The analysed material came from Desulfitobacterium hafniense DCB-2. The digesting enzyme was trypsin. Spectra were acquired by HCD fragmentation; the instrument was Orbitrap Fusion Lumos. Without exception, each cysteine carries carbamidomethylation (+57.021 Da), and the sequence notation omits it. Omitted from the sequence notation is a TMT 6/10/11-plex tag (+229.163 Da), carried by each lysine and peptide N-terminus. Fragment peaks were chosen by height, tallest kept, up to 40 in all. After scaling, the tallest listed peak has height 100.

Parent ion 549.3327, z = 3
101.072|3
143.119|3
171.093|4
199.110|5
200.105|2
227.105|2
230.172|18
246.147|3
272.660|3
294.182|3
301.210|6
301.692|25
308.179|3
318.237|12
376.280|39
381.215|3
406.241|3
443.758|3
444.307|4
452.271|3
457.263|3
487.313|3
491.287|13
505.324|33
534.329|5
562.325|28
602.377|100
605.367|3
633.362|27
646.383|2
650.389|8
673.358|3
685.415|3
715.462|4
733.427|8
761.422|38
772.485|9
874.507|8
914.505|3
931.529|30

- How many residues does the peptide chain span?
  11 residues in total.

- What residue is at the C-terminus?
  K = lysine.

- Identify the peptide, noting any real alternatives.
  AW[Trp->Kynurenin]AAQLGLPEK (0.90)

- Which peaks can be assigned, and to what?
  602.377 y3, 376.280 y1, 761.422 b5, 505.324 y2, 931.529 b7, 562.325 b3, 633.362 b4, 301.692 y3(2+), 230.172 tag ion, 491.287 b2, 772.485 y5, 733.427 a5, 874.507 b6, 301.210 b1, 199.110 int PE-28, 534.329 a3, 715.462 y4, 605.367 a4, 487.313 y2-18, 101.072 imm(Q), 914.505 b7-17, 200.105 int AQ, 227.105 int PE